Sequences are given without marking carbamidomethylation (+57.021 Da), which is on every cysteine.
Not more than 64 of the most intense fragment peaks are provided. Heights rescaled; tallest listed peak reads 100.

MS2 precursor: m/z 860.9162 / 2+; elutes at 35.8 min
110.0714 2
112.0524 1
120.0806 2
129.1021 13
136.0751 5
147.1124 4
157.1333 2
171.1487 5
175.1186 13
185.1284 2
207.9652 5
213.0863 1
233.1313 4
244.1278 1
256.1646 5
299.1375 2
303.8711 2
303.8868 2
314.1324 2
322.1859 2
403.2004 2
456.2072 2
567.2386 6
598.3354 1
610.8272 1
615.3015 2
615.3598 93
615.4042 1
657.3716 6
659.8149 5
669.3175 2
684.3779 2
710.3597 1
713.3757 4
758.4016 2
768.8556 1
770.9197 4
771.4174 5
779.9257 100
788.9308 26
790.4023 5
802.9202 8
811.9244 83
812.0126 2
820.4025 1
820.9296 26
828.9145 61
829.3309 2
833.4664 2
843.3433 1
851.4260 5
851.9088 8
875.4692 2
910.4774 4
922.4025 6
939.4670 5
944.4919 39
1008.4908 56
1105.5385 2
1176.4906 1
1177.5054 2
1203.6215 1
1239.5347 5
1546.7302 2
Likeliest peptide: ALAM(ox)PGRPES(ph)PPVFR
Reliability: 0.99
Chemical formula: C73H118N21O23PS | Intensity explained: 53% | Species: Homo sapiens | Neutral mass: 1719.818 Da
Interpreted peaks: y1 +R (175.1186), y2 +F (322.1859), y5 +PPV (615.3598), y7++ +ES(ph) (456.2072), y11++ (659.8149), y13++ +AM(ox) (768.8556), b2 +AL (185.1284), b3 +A (256.1646), b4 +M(ox) (403.2004), b7 +PGR (713.3757), b9 +PE (939.4670), b14 (1546.7302), y5-NH3 (598.3354), y6-H3PO4 (684.3779), y8-H3PO4 (910.4774), y11-H3PO4++ (610.8272), b9-CH4SO (875.4692), b10-H3PO4 (1008.4908), b11-H3PO4 (1105.5385), a2 (157.1333), prec-H3PO4++ (811.9244), prec-CH4SO++ (828.9145), prec-H2O++ (851.9088), immonium F (120.0806)

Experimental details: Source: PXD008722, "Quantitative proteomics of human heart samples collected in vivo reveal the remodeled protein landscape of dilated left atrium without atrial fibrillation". The sample was prepared from Homo sapiens. Recorded for this sample: material: right atrium biopsy; clinical group: mitral valve regurgitation; fraction: 1. The proteins underwent trypsin digestion. The spectra come from Q Exactive, and fragmentation was by HCD.